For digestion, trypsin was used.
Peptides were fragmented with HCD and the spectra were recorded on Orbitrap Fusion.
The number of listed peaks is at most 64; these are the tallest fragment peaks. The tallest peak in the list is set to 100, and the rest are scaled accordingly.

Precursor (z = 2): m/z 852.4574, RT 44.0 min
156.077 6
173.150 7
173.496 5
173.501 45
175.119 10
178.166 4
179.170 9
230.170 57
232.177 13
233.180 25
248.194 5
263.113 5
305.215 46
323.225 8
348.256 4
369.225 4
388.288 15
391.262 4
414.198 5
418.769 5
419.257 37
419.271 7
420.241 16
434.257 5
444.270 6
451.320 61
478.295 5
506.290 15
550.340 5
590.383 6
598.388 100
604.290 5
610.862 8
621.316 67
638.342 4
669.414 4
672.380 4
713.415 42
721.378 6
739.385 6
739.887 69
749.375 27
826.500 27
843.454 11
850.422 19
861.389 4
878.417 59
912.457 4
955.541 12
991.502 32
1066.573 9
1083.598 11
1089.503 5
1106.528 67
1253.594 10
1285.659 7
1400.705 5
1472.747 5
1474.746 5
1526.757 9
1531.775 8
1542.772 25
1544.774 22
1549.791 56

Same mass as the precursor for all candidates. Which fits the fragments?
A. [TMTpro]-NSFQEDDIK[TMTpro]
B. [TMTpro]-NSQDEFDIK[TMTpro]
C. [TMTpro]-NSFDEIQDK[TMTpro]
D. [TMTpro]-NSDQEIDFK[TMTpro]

Candidate D.

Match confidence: 0.99
Ion assignments: whole tag (305.215); a1+ (391.262); b1+ (419.257); y1+ (451.320); a2+ (478.295); b2+ (506.290); y2+ (598.388); b3-NH3+ (604.290); b3+ (621.316); y3+ (713.415); a4+ (721.378); b4+ (749.375); y4+ (826.500); parent-H2O++ (843.454); a5+ (850.422); b5-NH3+ (861.389); b5+ (878.417); y5+ (955.541); b6+ (991.502); y6-NH3+ (1066.573); y6+ (1083.598); b7-NH3+ (1089.503); b7+ (1106.528); b8+ (1253.594); y8+ (1285.659)